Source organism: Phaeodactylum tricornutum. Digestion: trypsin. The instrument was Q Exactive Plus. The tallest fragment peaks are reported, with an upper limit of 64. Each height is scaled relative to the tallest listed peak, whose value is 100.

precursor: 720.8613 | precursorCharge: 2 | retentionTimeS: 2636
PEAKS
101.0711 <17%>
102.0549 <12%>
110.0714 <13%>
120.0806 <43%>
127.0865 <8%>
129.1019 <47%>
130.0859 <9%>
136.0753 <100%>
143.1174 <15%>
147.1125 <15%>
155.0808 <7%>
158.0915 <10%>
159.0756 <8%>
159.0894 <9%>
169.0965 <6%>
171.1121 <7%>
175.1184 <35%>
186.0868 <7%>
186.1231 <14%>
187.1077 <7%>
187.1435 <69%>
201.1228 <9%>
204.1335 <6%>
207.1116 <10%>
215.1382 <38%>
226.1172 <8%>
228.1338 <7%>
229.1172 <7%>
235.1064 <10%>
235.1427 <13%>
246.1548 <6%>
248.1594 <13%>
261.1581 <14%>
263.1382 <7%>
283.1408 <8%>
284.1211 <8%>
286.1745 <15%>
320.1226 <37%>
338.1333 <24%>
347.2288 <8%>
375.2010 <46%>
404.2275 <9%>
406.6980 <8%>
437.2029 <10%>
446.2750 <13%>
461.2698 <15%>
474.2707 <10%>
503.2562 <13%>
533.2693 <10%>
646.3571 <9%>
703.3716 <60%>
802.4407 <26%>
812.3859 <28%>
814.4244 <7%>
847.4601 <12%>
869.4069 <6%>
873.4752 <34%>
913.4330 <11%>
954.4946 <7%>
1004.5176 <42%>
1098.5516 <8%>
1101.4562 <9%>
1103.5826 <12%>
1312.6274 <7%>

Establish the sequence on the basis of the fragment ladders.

At charge 2+, a precursor m/z of 720.8613 gives a neutral mass of 1439.708 Da.

y ladder (C-terminus first), start = water + proton (19.018):
y1 175.1184: +156.1006 = R
y3 404.2275: +229.1091 = a mass that would fit Q + T
y4 533.2693: +129.0418 = E
y5 646.3571: +113.0878 = L/I
y6 703.3716: +57.0145 = G
y7 802.4407: +99.0691 = V
y8 873.4752: +71.0345 = A
y9 1004.5176: +131.0424 = M
y10 1103.5826: +99.0650 = V
From the last y ion up to MH+: 337.13 = residues left unassigned

b-ion series, N-terminus onward, starting at 1.007 (a proton):
b 338.1333: +337.1260 = residues left unassigned
b 437.2029: +99.0696 = V

From these steps alone: [337.1260]VMAVGLE[229.1091]R. L is written for L/I.

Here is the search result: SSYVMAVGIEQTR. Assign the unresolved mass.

Gap 337.1260 -> SSY (337.127)
Gap 229.1091 -> QT (229.106)
The peptide's calculated mass is 1439.708 Da.

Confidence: 0.99
Fragment assignments: imm. Q at 101.0711 | imm. E at 102.0549 | imm. Y at 136.0753 | y1-NH3+ at 158.0915 | y1+ at 175.1184 | int(AVG) at 228.1338 | b3-H2O+ at 320.1226 | b3+ at 338.1333 | y3+ at 404.2275 | b4+ at 437.2029 | y4+ at 533.2693 | y5+ at 646.3571 | y6+ at 703.3716 | y7+ at 802.4407 | y8+ at 873.4752 | y9+ at 1004.5176 | y10+ at 1103.5826